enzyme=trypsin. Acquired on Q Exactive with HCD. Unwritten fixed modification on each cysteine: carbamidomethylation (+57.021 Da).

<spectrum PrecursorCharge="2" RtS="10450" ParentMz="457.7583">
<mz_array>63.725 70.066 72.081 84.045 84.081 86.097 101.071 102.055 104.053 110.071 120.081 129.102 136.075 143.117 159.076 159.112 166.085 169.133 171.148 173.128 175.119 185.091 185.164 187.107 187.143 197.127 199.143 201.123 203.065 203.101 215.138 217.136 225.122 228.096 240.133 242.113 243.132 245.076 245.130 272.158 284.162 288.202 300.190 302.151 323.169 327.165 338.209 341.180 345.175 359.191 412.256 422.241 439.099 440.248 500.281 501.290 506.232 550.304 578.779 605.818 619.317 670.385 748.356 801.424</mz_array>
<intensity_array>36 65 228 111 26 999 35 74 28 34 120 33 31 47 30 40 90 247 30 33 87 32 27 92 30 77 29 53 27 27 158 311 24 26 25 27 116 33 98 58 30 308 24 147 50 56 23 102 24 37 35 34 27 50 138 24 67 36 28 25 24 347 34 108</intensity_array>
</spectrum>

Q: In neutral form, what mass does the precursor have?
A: In daltons, 913.502, from (m/z − 1.00728) × 2.

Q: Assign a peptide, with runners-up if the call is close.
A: IMGLPDLR, probability 98%

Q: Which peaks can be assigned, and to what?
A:
- 175.119: y1
- 288.202: y2
- 500.281: y4
- 670.385: y6
- 801.424: y7
- 245.130: b2
- 302.151: b3
- 217.136: a2
- 70.066: Imm-P
- 86.097: Imm-L/I
- 104.053: Imm-M

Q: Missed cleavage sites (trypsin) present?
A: Zero missed sites.

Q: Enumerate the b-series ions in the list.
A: b2 and b3.

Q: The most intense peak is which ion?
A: That's Imm-L/I at m/z 86.097, in other words the immonium ion of leucine or isoleucine.